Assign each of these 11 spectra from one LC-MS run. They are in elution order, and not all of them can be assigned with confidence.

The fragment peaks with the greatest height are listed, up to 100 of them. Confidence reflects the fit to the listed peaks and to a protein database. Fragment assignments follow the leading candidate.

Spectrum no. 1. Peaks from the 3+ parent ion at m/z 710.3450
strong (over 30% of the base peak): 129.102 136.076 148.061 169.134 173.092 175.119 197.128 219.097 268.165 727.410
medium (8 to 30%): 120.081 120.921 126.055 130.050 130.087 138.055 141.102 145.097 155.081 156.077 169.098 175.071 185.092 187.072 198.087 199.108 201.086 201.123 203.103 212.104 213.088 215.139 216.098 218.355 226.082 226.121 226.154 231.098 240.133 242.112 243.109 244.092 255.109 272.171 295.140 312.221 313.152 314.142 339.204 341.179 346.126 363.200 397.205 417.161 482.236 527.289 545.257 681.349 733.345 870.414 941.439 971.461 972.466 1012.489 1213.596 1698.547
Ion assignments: 148.06 = y1 +E, 219.10 = y2 +A, 231.10 = b2 +TE, 346.13 = b3 +D, 417.16 = b4 +A, 545.26 = b5 +K, 870.41 = b8 +PVE, 941.44 = b9 +A, 1012.49 = b10 +A, 130.05 = y1-H2O, 201.09 = y2-H2O, 213.09 = b2-H2O, 203.10 = a2, 268.17 = internal PVA, 339.20 = internal PVAA, 397.21 = internal PVEA
Possible sequences:
  TEDAKPVEAAAEPVAATSATAE	0.90
Elemental formula: C89H145N23O37
Backbone bonds with an ion: 9 of 21
Termini: one end was not made by the enzyme
Residues whose order the peaks leave open: T1-E2, P6-E8, A11-T20

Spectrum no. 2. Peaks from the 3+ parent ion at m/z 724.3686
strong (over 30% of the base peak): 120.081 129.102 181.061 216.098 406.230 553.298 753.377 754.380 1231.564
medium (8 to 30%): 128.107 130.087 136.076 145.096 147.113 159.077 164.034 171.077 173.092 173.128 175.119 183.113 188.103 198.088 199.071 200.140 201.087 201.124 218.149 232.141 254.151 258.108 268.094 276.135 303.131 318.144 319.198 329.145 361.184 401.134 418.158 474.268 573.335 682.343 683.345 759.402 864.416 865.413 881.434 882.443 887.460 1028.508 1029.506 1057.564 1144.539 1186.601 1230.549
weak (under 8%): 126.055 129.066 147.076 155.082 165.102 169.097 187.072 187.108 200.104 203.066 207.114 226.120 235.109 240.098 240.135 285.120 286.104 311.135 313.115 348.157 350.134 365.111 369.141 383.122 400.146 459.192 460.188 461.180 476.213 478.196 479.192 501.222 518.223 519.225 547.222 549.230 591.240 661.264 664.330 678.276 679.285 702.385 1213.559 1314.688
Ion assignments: 175.12 = y1 +R, 232.14 = y2 +G, 361.18 = y3 +E, 474.27 = y4 +I, 573.34 = y5 +V, 702.39 = y6 +E, 759.40 = y7 +G, 887.46 = y8 +Q, 1057.56 = y10 +GL, 1186.60 = y11 +E, 1314.69 = y12 +K, 201.12 = b2 +VT, 183.11 = b2-H2O, 254.15 = b3-H2O, 173.13 = a2
Possible sequences:
  VTAEQADAAKEGLQGEVIEGR	0.99
Elemental formula: C90H151N27O35
Backbone bonds with an ion: 12 of 20
Termini: one end was not made by the enzyme
Residues whose order the peaks leave open: V1-T2, A3-A9, G12-L13

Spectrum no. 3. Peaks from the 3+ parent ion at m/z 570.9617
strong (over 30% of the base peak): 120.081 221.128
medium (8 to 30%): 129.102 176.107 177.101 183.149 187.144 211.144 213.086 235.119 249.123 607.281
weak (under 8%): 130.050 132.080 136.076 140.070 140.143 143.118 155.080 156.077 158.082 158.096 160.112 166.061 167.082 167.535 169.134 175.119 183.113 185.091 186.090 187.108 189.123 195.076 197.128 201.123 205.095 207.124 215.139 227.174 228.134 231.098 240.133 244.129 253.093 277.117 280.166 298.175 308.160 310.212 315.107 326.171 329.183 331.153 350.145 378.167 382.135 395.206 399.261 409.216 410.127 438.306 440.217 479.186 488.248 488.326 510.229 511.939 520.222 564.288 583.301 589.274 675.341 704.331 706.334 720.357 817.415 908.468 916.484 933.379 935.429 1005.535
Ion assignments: 189.12 = y2 +VA, 399.26 = y4 +PI, 1005.54 = y9, 249.12 = b2 +TF, 378.17 = b3 +E, 706.33 = b6 +TIN, 221.13 = a2, 310.21 = internal PIV, 329.18 = internal TIN, 350.15 = internal PHD, 382.14 = internal HDE, 438.31 = internal KPIV, 479.19 = internal PHDE, 510.23 = internal HDEK, 607.28 = internal PHDEK, 704.33 = internal PHDEKP, 120.08 = imm(F)
Possible sequences:
  TFETINPHDEKPIVA	0.45

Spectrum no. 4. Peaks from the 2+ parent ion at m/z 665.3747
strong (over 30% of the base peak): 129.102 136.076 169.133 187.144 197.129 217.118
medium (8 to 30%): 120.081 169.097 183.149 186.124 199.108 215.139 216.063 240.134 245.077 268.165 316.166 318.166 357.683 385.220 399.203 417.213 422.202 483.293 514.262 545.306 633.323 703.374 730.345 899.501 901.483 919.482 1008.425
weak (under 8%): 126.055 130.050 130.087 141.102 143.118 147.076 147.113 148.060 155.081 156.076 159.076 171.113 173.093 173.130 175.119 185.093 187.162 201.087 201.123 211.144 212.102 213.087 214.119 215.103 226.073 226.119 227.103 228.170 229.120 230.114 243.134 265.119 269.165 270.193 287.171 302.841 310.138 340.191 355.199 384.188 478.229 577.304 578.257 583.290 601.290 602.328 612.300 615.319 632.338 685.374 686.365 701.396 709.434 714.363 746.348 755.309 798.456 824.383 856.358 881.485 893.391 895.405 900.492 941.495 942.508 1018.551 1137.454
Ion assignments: 217.12 = y2 +PT, 318.17 = y3 +T, 633.32 = y6 +PAF, 919.48 = y9 +ASK, 1018.55 = y10 +V, 215.14 = b2 +TL, 199.11 = y2-H2O, 615.32 = y6-H2O, 901.48 = y9-H2O, 197.13 = b2-H2O, 187.14 = a2, 268.17 = internal PVA, 287.17 = internal ASK, 316.17 = internal PAF, 355.20 = internal PVAS, 417.21 = internal PAFT, 483.29 = internal PVASK, 514.26 = internal PAFTP, 120.08 = imm(F)
Possible sequences:
  TLPVASKPAFTPT	0.99
Elemental formula: C62H100N14O18
Backbone bonds with an ion: 6 of 12
Termini: one end was not made by the enzyme
Residues whose order the peaks leave open: T1-L2, A5-K7, P8-F10, P12-T13

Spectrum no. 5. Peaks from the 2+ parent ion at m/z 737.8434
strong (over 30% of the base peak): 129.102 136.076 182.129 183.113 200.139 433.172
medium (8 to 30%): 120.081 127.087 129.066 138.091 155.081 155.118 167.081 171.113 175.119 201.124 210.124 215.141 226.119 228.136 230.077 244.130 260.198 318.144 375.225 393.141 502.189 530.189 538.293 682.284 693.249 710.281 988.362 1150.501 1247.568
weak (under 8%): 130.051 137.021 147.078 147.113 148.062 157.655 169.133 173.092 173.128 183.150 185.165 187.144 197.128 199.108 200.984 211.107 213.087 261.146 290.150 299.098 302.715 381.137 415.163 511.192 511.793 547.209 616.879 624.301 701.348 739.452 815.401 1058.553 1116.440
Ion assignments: 260.20 = y2 +KL, 375.23 = y3 +D, 538.29 = y4 +Y, 701.35 = y5 +Y, 815.40 = y6 +N, 1150.50 = y9 +GYD, 1247.57 = y10 +P, 228.14 = b2 +QV, 210.12 = b2-H2O, 211.11 = b2-NH3, 200.14 = a2, 318.14 = internal PGY, 393.14 = internal YDN, 433.17 = internal PGYD, 710.28 = internal PGYDNY, 136.08 = imm(Y)
Possible sequences:
  QVPGYDNYYDKL	0.90
Elemental formula: C68H95N15O22
Backbone bonds with an ion: 7 of 11
Termini: one end was not made by the enzyme
Residues whose order the peaks leave open: Q1-V2, G4-D6, K11-L12

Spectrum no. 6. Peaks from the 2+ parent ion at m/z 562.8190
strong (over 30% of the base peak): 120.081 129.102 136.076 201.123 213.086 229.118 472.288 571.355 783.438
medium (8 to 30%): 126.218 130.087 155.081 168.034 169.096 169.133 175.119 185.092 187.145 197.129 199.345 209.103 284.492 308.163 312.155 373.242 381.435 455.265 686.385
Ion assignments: 175.12 = y1 +R, 472.29 = y4 +PTV, 571.36 = y5 +V, 686.39 = y6 +D, 783.44 = y7 +P, 229.12 = b2 +VE, 455.27 = y4-NH3, 201.12 = a2, 169.13 = internal VP-CO, 185.09 = internal PD-CO, 197.13 = internal VP, 213.09 = internal PD, 312.16 = internal PDV
Possible sequences:
  VELPDVPTVR	0.99
Elemental formula: C50H85N13O16
Backbone bonds with an ion: 6 of 9
Termini: one end was not made by the enzyme
Residues whose order the peaks leave open: V1-E2, P7-V9

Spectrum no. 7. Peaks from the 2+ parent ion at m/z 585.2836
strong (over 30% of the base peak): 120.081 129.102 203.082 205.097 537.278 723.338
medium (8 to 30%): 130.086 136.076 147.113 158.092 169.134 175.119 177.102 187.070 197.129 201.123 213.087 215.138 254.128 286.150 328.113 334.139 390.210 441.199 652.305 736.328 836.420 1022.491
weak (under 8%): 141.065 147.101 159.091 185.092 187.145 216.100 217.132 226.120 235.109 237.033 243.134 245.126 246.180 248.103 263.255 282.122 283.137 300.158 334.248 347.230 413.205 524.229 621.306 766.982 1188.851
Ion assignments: 175.12 = y1 +R, 390.21 = y4 +SAG, 537.28 = y5 +F, 652.31 = y6 +D, 723.34 = y7 +A, 836.42 = y8 +L, 1022.49 = y10 +GE, 205.10 = b2 +FG, 334.14 = b3 +E, 158.09 = y1-NH3, 286.15 = y3-NH3, 177.10 = a2, 187.07 = internal GE, 215.14 = internal EL-CO, 216.10 = internal SAG, 235.11 = internal FS, 243.13 = internal EL, 300.16 = internal GEL, 120.08 = imm(F)
Possible sequences:
  FGELADFSAGR	0.99
Elemental formula: C52H76N14O17
Backbone bonds with an ion: 8 of 10
Termini: one end was not made by the enzyme
Residues whose order the peaks leave open: S8-G10

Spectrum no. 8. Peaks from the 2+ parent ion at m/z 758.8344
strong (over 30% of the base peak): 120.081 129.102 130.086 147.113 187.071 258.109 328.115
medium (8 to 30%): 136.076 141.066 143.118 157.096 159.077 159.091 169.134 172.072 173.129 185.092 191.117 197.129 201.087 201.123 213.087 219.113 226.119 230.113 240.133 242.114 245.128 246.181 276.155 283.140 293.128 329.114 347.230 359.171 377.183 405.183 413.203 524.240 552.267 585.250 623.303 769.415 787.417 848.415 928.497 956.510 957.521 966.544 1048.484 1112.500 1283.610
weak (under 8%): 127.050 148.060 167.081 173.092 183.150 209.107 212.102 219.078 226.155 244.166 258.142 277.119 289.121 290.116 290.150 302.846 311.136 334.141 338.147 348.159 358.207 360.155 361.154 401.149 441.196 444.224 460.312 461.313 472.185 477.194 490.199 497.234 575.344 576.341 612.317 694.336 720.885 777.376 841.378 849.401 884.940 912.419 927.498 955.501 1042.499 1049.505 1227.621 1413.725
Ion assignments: 148.06 = y1 +E, 276.16 = y2 +K, 552.27 = y4 +FE, 623.30 = y5 +A, 694.34 = y6 +A, 841.38 = y7 +M[+15.9949], 912.42 = y8 +A, 1112.50 = y10 +AE, 187.07 = b2 +AD, 258.11 = b3 +A, 405.18 = b4 +F, 258.14 = y2-H2O, 777.38 = y7-CH4SO, 848.42 = y8-CH4SO, 159.08 = a2, 230.11 = a3, 377.18 = a4, 290.12 = internal AM[+15.9949]A, 290.15 = internal AFA, 334.14 = internal DAF, 348.16 = internal FAE, 361.15 = internal AM[+15.9949]AA, 120.08 = imm(F)
Possible sequences:
  ADAFAEAM[+15.9949]AAFEKE	0.99
Elemental formula: C66H97N15O24S
Backbone bonds with an ion: 10 of 13
Termini: one end was not made by the enzyme
Residues whose order the peaks leave open: A1-D2, A5-E6, F11-E12

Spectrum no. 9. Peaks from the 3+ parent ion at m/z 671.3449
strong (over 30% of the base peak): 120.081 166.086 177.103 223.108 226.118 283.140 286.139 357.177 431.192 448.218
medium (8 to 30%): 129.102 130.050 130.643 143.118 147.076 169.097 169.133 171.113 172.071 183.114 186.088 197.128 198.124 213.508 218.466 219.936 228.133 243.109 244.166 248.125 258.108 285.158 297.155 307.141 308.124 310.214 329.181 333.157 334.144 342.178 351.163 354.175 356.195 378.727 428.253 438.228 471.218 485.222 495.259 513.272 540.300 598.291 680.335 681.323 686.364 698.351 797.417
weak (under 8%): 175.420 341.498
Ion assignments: 166.09 = y1 +F, 223.11 = y2 +G, 351.16 = y3 +Q, 448.22 = y4 +P, 171.11 = b2 +VA, 286.14 = b3 +D, 357.18 = b4 +A, 698.35 = b8, 797.42 = b9 +V, 333.16 = y3-H2O, 334.14 = y3-NH3, 431.19 = y4-NH3, 680.34 = b8-H2O, 681.32 = b8-NH3, 143.12 = a2, 329.18 = a4, 169.10 = internal AP, 172.07 = internal GN, 186.09 = internal NA, 198.12 = internal PQ-CO, 226.12 = internal PQ, 228.13 = internal QV, 243.11 = internal NQ, 258.11 = internal ADA, 283.14 = internal PQG, 285.16 = internal AVN, 297.16 = internal APQ, 342.18 = internal NQV, 354.18 = internal APQG, 356.20 = internal AVNA, 120.08 = imm(F)
Possible sequences:
  VADAVNAGVLGNANQVAPQGF	0.90
Elemental formula: C87H138N26O29
Backbone bonds with an ion: 9 of 20
Termini: one end was not made by the enzyme
Residues whose order the peaks leave open: V1-A2, V5-G8, L10-A17

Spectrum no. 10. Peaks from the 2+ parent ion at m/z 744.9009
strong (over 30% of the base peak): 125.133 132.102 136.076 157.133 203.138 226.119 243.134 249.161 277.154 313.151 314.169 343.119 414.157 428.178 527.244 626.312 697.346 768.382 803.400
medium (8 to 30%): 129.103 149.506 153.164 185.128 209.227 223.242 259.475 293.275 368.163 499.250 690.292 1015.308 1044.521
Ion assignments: 132.10 = y1 +L, 203.14 = y2 +A, 277.15 = b2 +YL, 803.40 = b7, 1044.52 = b10 +VAA, 185.13 = y2-H2O, 314.17 = y3-H2O, 249.16 = a2, 313.15 = internal PQS, 428.18 = internal PQSD, 527.24 = internal PQSDV, 626.31 = internal PQSDVV, 136.08 = imm(Y)
Possible sequences:
  YLPQSDVVAAIEAL	0.90
Elemental formula: C68H109N15O22
Backbone bonds with an ion: 5 of 13
Termini: one end was not made by the enzyme
Residues whose order the peaks leave open: Y1-L2, P3-V7, V8-A10, I11-E12

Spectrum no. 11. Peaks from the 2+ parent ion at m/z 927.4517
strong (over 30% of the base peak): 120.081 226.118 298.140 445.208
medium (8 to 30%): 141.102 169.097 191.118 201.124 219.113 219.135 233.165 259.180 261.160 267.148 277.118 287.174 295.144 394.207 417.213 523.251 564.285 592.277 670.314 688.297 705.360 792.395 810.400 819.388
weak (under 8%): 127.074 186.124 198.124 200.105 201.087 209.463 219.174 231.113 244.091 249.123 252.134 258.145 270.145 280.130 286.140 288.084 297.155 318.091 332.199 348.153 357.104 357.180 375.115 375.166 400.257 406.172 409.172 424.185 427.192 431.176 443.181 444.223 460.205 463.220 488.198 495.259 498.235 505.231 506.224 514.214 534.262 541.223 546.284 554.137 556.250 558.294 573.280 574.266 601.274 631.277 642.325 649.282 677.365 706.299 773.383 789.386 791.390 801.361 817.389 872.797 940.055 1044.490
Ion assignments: 219.14 = y2 +LS, 642.33 = y5 +EFF, 810.40 = y7 +PA, 219.11 = b2 +AF, 332.20 = b3 +L, 534.26 = b5 +SD, 649.28 = b6 +D, 706.30 = b7 +G, 819.39 = b8 +I, 1044.49 = b10 +PQ, 201.12 = y2-H2O, 495.26 = y4-H2O, 792.40 = y7-H2O, 631.28 = b6-H2O, 688.30 = b7-H2O, 191.12 = a2, 791.39 = a8, 280.13 = internal PAE-H2O, 286.14 = internal DGI, 288.08 = internal DDG, 297.16 = internal QPA, 298.14 = internal PAE, 318.09 = internal SDD, 348.15 = internal AEF, 375.12 = internal SDDG, 394.21 = internal PQPA, 424.19 = internal EFF, 431.18 = internal LSDD, 445.21 = internal PAEF, 463.22 = internal FLSD, 523.25 = internal PQPAE, 592.28 = internal PAEFF, 705.36 = internal PAEFFL, 120.08 = imm(F)
Possible sequences:
  AFLSDDGIPQPAEFFLS	0.99
Elemental formula: C87H124N18O27
Backbone bonds with an ion: 9 of 16
Termini: one end was not made by the enzyme
Residues whose order the peaks leave open: A1-F2, S4-D5, P9-Q10, P11-A12, E13-F15, L16-S17

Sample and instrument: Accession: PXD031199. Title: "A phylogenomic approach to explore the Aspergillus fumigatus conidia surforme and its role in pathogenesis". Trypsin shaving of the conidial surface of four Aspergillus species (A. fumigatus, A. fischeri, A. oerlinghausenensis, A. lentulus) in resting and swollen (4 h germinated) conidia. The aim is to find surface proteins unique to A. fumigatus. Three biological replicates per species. Experimental condition: material: conidial surface peptides (trypsin shaving); medium: potato dextrose agar. The digesting enzyme was trypsin. Spectra were acquired on Q Exactive HF.